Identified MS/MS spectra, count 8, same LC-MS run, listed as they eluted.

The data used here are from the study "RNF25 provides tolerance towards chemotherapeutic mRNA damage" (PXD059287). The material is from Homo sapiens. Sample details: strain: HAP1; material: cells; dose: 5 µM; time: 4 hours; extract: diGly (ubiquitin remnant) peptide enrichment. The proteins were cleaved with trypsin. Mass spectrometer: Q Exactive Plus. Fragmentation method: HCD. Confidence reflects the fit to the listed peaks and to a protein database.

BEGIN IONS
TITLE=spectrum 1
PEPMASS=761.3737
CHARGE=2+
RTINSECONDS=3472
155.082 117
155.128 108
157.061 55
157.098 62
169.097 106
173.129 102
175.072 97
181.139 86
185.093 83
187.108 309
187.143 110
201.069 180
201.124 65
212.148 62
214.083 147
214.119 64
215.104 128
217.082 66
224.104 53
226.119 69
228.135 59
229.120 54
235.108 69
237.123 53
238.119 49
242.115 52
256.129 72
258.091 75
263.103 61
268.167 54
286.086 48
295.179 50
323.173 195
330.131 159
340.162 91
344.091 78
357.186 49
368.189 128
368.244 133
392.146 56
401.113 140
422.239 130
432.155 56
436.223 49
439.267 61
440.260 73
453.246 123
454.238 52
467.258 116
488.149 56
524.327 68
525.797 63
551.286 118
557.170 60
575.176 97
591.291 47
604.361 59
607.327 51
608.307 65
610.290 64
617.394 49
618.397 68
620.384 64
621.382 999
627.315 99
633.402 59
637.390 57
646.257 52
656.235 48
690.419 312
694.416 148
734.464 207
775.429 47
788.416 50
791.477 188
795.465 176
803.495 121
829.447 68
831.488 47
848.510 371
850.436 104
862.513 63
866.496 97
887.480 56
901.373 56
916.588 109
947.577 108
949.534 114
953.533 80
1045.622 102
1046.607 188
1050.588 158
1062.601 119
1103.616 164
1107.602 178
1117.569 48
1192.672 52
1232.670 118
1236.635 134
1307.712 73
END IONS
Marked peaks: 155.128 [y1 +K[+8.0142]] | 368.244 [y3 +NV] | 524.327 [y5 +GV] | 621.382 [y6 +P] | 734.464 [y7 +L] | 848.510 [y8 +N] | 947.577 [y9 +V] | 1062.601 [y10 +D] | 175.072 [b2 +SS] | 575.176 [b5 +GC[+125.0477]D] | 901.373 [b8 +VNL] | 604.361 [y6-17] | 831.488 [y8-17] | 157.061 [b2-18] | 214.083 [b3-18] | 557.170 [b5-18] | 656.235 [b6-18] | 268.167 [internal-LPG] | 401.113 [internal-GC[+125.0477]D] | 488.149 [internal-SGC[+125.0477]D]
Best candidate: SSGC[+125.0477]DVNLPGVNVK[+8.0142] (high, 90%)
From protein: Neuroblast differentiation-associated protein AHNAK (AHNAK, Q09666)
Position in protein: 5499-5512

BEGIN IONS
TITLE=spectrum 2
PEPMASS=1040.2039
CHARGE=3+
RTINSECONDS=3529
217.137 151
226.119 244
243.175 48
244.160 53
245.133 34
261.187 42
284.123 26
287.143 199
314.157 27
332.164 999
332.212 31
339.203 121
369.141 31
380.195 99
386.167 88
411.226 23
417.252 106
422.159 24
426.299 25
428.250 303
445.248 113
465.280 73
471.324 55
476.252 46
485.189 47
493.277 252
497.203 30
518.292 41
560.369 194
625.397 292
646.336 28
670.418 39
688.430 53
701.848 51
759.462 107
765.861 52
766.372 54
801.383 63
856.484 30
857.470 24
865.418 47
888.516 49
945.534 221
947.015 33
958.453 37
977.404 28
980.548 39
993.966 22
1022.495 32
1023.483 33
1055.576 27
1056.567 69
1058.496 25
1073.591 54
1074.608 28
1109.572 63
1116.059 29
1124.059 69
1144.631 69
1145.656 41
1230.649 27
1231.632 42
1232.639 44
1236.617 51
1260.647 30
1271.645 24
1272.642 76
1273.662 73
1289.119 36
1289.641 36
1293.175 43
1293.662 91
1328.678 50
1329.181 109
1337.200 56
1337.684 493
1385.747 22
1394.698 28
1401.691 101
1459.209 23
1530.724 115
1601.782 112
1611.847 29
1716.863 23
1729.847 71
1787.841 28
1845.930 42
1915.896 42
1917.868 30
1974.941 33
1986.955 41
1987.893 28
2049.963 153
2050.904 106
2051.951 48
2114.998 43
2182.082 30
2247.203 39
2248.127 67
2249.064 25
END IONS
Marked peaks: 428.250 [y4] | 560.369 [y5 +K(+4)] | 688.430 [y6 +Q] | 759.462 [y7 +A] | 888.516 [y8 +E] | 945.534 [y9 +G] | 1073.591 [y10 +Q] | 1144.631 [y11 +A] | 1273.662 [y12 +E] | 701.848 [y13^2+ +E] | 2049.963 [y18] | 2182.082 [y19 +K(+4)] | 1260.647 [y22^2+ +PQL] | 1337.684 [y24^2+ +PG] | 332.164 [b3 +TVM] | 445.248 [b4 +I] | 1716.863 [b15] | 1845.930 [b16 +E] | 1974.941 [b17 +E] | 1116.059 [b20^2+ +AQG] | 1394.698 [b25^2+] | 411.226 [y4-17] | 1055.576 [y10-18] | 1056.567 [y10-17] | 1328.678 [y24-18^2+] | 1329.181 [y24-17^2+] | 314.157 [b3-18] | 417.252 [a4] | 217.137 [internal-MI-28] | 226.119 [internal-PQ] | 245.133 [internal-MI] | 261.187 [internal-QK(+4)] | 339.203 [internal-PQL] | 380.195 [internal-PGPQ] | 386.167 [internal-EAQG] | 422.159 [internal-EEY] | 471.324 [internal-PQLK(+4)] | 485.189 [internal-PEEE] | 493.277 [internal-PGPQL] | 625.397 [internal-PGPQLK(+4)]
Best candidate: TVMIPGPQLK(+4)PEEEYEEAQGEAQK(+4)PQLA (very high, 99%)
Monoisotopic mass: 3117.5780 Da
Bonds covered: 16 of 27
From protein: Large ribosomal subunit protein mL45 (MRPL45, Q9BRJ2)
Position in protein: 279-306
Stretches of unproven order: T1-M3, P5-G6, P7-L9, P11-Y15, Q26-A28

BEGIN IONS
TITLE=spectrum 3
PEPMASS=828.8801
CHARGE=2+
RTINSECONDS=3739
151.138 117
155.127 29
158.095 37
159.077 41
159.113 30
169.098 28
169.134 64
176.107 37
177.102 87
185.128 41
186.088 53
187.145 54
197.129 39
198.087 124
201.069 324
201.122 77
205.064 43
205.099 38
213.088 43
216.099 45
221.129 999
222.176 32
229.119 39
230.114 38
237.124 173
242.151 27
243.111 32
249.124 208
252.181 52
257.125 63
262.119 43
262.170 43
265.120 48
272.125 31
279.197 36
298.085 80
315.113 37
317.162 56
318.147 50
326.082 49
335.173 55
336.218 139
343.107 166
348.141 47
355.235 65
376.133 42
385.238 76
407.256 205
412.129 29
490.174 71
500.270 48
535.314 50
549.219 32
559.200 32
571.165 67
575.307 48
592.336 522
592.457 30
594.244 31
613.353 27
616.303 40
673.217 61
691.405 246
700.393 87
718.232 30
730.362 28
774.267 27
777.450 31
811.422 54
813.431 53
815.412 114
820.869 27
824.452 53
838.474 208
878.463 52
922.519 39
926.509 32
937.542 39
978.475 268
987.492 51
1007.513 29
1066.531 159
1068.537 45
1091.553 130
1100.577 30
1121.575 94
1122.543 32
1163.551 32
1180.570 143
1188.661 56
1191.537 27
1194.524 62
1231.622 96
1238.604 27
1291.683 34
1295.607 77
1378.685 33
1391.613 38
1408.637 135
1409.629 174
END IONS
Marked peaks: 151.138 [y1 +K[+4.0251]] | 279.197 [y2 +Q] | 336.218 [y3 +G] | 407.256 [y4 +A] | 535.314 [y5 +Q] | 592.336 [y6 +G] | 691.405 [y7 +V] | 838.474 [y8 +F] | 1066.531 [y9 +C[+125.0477]] | 1180.570 [y10 +N] | 1408.637 [y11 +C[+125.0477]] | 249.124 [b2 +TF] | 262.170 [y2-17] | 575.307 [y6-17] | 1163.551 [y10-17] | 1391.613 [y11-17] | 221.129 [a2] | 186.088 [internal-GQ] | 257.125 [internal-GQA] | 315.113 [internal-C[+125.0477]N-28] | 343.107 [internal-C[+125.0477]N] | 348.141 [internal-FC[+125.0477]-28] | 376.133 [internal-FC[+125.0477]] | 490.174 [internal-FC[+125.0477]N] | 571.165 [internal-C[+125.0477]NC[+125.0477]] | 718.232 [internal-FC[+125.0477]NC[+125.0477]] | 1409.629 [y11 iso1]
Best candidate: TFC[+125.0477]NC[+125.0477]FVGQAGQK[+4.0251] (high, 90%)
From protein: Phospholipase A-2-activating protein (PLAA, Q9Y263)
Position in protein: 662-674

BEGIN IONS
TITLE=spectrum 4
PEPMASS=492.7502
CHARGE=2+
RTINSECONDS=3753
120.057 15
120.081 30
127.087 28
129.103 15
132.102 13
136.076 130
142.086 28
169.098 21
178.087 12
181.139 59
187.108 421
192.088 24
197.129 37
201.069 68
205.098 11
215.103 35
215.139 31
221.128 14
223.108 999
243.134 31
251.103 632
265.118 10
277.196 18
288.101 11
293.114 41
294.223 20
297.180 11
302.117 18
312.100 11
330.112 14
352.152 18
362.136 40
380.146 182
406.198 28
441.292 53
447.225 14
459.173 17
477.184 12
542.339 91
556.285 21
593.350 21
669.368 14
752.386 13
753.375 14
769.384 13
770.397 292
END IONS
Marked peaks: 181.139 [y1 +R[+6.0201]] | 294.223 [y2 +L] | 441.292 [y3 +F] | 542.339 [y4 +T] | 770.397 [y5 +C[+125.0477]] | 215.103 [b2 +DV] | 277.196 [y2-17] | 752.386 [y5-18] | 753.375 [y5-17] | 187.108 [a2] | 459.173 [internal-C[+125.0477]TF-18] | 477.184 [internal-C[+125.0477]TF] | 120.081 [immonium F]
Best candidate: DVC[+125.0477]TFLR[+6.0201] (high, 90%)
From protein: Cytochrome c1, heme protein, mitochondrial (CYC1, P08574)
Position in protein: 269-275

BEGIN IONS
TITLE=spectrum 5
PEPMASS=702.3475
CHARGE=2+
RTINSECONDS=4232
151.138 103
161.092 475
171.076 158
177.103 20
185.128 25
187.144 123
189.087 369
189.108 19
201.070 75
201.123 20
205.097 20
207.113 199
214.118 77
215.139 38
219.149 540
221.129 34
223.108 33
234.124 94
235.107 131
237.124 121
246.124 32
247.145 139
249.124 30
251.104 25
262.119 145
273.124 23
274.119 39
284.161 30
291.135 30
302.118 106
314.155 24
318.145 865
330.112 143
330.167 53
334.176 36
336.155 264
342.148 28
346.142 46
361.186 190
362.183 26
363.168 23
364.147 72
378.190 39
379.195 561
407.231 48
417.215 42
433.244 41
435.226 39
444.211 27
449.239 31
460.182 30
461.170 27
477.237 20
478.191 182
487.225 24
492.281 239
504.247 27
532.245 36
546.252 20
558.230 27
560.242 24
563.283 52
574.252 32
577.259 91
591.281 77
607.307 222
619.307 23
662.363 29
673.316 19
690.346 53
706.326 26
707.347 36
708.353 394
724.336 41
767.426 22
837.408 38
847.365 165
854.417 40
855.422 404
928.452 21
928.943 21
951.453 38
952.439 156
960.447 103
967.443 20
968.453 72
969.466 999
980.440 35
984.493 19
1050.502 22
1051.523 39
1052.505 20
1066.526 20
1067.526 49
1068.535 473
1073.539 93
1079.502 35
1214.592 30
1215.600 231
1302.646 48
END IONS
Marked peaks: 151.138 [y1 +K[+4.0251]] | 379.195 [y2 +C[+125.0477]] | 492.281 [y3 +I] | 607.307 [y4 +D] | 708.353 [y5 +T] | 855.422 [y6 +F] | 969.466 [y7 +N] | 1068.535 [y8 +V] | 1215.600 [y9 +F] | 1302.646 [y10 +S] | 189.087 [b2 +TS] | 336.155 [b3 +F] | 435.226 [b4 +V] | 361.186 [y2-18] | 690.346 [y5-18] | 837.408 [y6-18] | 951.453 [y7-18] | 952.439 [y7-17] | 171.076 [b2-18] | 318.145 [b3-18] | 417.215 [b4-18] | 532.245 [b5-17] | 161.092 [a2] | 407.231 [a4] | 207.113 [internal-SF-28] | 214.118 [internal-VN] | 219.149 [internal-FV-28] | 221.129 [internal-FT-28] | 234.124 [internal-NF-28] | 235.107 [internal-SF] | 247.145 [internal-FV] | 249.124 [internal-FT] | 262.119 [internal-NF] | 314.155 [internal-IC[+125.0477]-28] | 330.167 [internal-TDI] | 334.176 [internal-SFV] | 342.148 [internal-IC[+125.0477]] | 363.168 [internal-NFT] | 477.237 [internal-FTDI] | 478.191 [internal-NFTD]
Best candidate: TSFVNFTDIC[+125.0477]K[+4.0251] (high, 90%)
From protein: Eukaryotic translation initiation factor 2 subunit 2 (EIF2S2, P20042)
Position in protein: 217-227

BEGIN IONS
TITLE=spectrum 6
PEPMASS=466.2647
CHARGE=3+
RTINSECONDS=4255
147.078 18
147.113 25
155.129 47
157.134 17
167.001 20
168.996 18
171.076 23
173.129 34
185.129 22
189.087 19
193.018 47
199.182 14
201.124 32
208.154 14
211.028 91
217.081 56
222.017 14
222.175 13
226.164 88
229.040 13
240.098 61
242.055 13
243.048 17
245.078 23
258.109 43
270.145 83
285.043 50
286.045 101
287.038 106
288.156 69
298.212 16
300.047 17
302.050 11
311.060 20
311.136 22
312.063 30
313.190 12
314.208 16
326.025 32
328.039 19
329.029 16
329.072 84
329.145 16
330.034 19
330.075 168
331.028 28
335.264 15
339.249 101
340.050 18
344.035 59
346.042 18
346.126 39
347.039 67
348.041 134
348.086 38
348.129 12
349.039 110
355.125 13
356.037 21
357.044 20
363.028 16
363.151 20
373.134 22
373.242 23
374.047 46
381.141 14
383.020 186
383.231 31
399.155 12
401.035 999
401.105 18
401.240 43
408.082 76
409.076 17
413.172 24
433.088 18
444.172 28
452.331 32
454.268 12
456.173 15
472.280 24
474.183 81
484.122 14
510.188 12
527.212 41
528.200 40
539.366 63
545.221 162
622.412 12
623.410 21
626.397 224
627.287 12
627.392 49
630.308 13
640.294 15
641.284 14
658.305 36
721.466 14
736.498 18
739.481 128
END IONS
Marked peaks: 155.129 [y1 +K(+8)] | 226.164 [y2 +A] | 339.249 [y3 +L] | 452.331 [y4 +I] | 539.366 [y5 +S] | 626.397 [y6 +S] | 739.481 [y7 +L] | 217.081 [b2 +TD] | 346.126 [b3 +E] | 474.183 [b4 +Q] | 545.221 [b5 +A] | 658.305 [b6 +L] | 208.154 [y2-18] | 721.466 [y7-18] | 456.173 [b4-18] | 527.212 [b5-18] | 528.200 [b5-17] | 640.294 [b6-18] | 641.284 [b6-17] | 189.087 [a2] | 630.308 [a6] | 270.145 [internal-LSS-18] | 288.156 [internal-LSS] | 298.212 [internal-ALL] | 311.136 [internal-EQA-18] | 313.190 [internal-QAL] | 314.208 [internal-LLS] | 329.145 [internal-EQA] | 355.125 [internal-DEQ-18] | 373.134 [internal-DEQ] | 401.240 [internal-LLSS] | 444.172 [internal-DEQA]
Best candidate: TDEQALLSSILAK(+8) (very high, 99%)
Monoisotopic mass: 1395.7701 Da
Bonds covered: 11 of 12
From protein: Ragulator complex protein LAMTOR1 (LAMTOR1, Q6IAA8)
Position in protein: 48-60
Stretches of unproven order: T1-D2

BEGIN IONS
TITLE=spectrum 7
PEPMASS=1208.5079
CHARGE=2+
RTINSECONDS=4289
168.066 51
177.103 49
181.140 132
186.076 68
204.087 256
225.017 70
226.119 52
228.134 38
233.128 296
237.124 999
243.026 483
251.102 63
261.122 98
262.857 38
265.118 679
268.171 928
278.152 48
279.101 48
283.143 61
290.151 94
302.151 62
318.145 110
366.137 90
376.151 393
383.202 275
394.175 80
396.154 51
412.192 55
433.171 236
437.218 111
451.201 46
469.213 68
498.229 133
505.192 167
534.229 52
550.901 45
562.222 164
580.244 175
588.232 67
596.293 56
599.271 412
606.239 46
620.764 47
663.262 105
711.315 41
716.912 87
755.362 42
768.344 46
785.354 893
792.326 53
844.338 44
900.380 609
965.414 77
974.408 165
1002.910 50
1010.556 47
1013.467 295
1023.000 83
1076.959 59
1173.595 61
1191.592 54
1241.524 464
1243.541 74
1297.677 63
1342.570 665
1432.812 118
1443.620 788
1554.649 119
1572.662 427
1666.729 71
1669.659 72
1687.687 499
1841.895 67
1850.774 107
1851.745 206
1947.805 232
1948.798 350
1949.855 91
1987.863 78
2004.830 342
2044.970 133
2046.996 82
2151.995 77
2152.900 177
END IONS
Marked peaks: 181.140 [y1 +R[+6.0201]] | 268.171 [y2 +S] | 383.202 [y3 +D] | 498.229 [y4 +D] | 599.271 [y5 +T] | 785.354 [y6 +W] | 900.380 [y7 +D] | 1013.467 [y8 +I] | 1241.524 [y9 +C[+125.0477]] | 1342.570 [y10 +T] | 1443.620 [y11 +T] | 1572.662 [y12 +E] | 1687.687 [y13 +D] | 1947.805 [y15 +PY] | 974.408 [y15^2+] | 2004.830 [y16 +G] | 1002.910 [y16^2+] | 265.118 [b2 +TY] | 412.192 [b3 +F] | 469.213 [b4 +G] | 1554.649 [y12-18] | 394.175 [b3-18] | 451.201 [b4-18] | 711.315 [b6-18] | 237.124 [a2] | 233.128 [internal-PY-28] | 251.102 [internal-YD-28] | 261.122 [internal-PY] | 279.101 [internal-YD] | 302.151 [internal-FGP] | 318.145 [internal-GPY] | 376.151 [internal-PYD] | 433.171 [internal-GPYD] | 505.192 [internal-PYDE] | 606.239 [internal-PYDET] | 1948.798 [y15 iso1]
Best candidate: TYFGPYDETTC[+125.0477]IDWTDDSR[+6.0201] (high, 90%)
From protein: Periodic tryptophan protein 2 homolog (PWP2, Q15269)
Position in protein: 139-157

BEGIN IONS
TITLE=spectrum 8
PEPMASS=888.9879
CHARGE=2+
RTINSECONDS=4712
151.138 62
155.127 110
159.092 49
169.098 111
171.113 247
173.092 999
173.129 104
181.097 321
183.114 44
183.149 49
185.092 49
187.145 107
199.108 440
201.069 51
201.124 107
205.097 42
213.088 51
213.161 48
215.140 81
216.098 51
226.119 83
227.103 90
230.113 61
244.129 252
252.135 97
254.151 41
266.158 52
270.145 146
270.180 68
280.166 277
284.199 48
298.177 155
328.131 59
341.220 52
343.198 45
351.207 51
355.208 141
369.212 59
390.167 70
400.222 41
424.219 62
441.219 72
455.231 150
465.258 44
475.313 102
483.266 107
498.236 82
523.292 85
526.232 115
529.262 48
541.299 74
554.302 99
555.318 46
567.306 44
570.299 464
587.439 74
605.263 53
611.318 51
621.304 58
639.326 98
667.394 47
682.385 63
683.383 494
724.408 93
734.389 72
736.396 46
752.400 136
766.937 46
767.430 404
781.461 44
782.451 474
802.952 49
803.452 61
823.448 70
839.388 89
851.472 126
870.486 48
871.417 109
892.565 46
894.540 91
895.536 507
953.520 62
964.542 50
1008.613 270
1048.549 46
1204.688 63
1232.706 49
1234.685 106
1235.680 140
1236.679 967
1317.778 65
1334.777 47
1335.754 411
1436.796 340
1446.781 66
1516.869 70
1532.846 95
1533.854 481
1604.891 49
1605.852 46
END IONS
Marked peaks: 155.127 [y1 +K[+8.0142]] | 355.208 [y3 +AE] | 483.266 [y4 +Q] | 570.299 [y5 +S] | 683.383 [y6 +L] | 782.451 [y7 +V] | 895.536 [y8 +L] | 1008.613 [y9 +L] | 1236.679 [y10 +C[+125.0477]] | 1335.754 [y11 +V] | 1436.796 [y12 +T] | 1533.854 [y13 +P] | 767.430 [y13^2+] | 1604.891 [y14 +A] | 802.952 [y14^2+] | 173.092 [b2 +TA] | 244.129 [b3 +A] | 541.299 [b6 +PTV] | 266.158 [y2-18] | 465.258 [y4-18] | 226.119 [b3-18] | 424.219 [b5-18] | 523.292 [b6-18] | 169.098 [internal-AP] | 171.113 [internal-PT-28] | 173.129 [internal-TV-28] | 181.097 [internal-PT-18] | 183.114 [internal-TV-18] | 199.108 [internal-PT] | 201.124 [internal-TV] | 213.161 [internal-LV] | 216.098 [internal-SQ] | 252.135 [internal-APT-18] | 270.145 [internal-APT] | 280.166 [internal-PTV-18] | 298.177 [internal-PTV] | 328.131 [internal-VC[+125.0477]] | 369.212 [internal-APTV] | 400.222 [internal-LSQA] | 441.219 [internal-VC[+125.0477]L] | 455.231 [internal-C[+125.0477]LL] | 526.232 [internal-PTVC[+125.0477]] | 554.302 [internal-VC[+125.0477]LL] | 752.400 [internal-PTVC[+125.0477]LL] | 803.452 [y14^2+ iso1]
Best candidate: TAAPTVC[+125.0477]LLVLSQAEK[+8.0142] (high, 90%)
From protein: Fanconi anemia group I protein (FANCI, Q9NVI1)
Position in protein: 1079-1094